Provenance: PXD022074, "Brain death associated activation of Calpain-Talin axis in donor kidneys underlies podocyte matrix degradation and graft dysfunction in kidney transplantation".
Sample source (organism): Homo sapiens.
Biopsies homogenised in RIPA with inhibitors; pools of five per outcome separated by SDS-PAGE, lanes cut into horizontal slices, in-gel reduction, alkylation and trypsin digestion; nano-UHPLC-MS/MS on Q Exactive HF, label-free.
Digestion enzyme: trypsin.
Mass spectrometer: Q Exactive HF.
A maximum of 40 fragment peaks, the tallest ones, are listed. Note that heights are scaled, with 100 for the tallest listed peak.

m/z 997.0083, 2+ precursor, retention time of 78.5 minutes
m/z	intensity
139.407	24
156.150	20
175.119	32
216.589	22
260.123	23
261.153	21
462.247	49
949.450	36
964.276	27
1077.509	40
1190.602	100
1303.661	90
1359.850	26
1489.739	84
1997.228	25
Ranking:
1. TASMLWLLQQEMVTWR (99%)
Elemental formula: C90H141N23O24S2; Explained intensity: 73%; Cleavages seen: 8 of 15; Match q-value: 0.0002; Source protein: Nuclear pore complex protein Nup107 (NUP107, P57740); Neutral mass: 1992.002 Da; Stretches of unproven order: T1-S3, M4-L5, Q10-V13, T14-W15
Ions assigned:
175.119,y1
260.123,b3
462.247,y3
949.450,y7
1077.509,y8
1190.602,y9
1303.661,y10
1489.739,y11